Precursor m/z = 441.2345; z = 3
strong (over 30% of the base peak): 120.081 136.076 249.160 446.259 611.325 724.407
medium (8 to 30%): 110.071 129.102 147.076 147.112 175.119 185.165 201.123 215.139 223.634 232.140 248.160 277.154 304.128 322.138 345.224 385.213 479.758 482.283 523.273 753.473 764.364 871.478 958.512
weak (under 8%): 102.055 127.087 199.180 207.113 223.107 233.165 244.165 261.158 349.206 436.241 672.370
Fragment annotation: 102.055 (E immonium), 110.071 (H immonium), 120.081 (F immonium), 136.076 (Y immonium), 175.119 (y1), 232.140 (y2), 233.165 (internal FL-CO), 249.160 (a2), 261.158 (internal FL), 277.154 (b2), 304.128 (internal SSF-H2O), 322.138 (internal SSF), 345.224 (y3), 436.241 (y7^2), 479.758 (y8^2), 482.283 (y4), 523.273 (y9^2), 611.325 (y5), 724.407 (y6), 871.478 (y7), 958.512 (y8)
Possible peptides:
* LYSSFLEHLGR [confident]
Modified residues: none
Calculated monoisotopic mass: 1320.6826 Da
Precursor error: -0.7 ppm
Explained intensity: 69%
Bond coverage: 9 of 10
Precursor neutral mass: 1320.682 Da

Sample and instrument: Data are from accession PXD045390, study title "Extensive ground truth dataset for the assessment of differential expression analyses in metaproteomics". The proteins had been digested by trypsin. Fragmentation was carried out by HCD, with Orbitrap Exploris 480 as the instrument.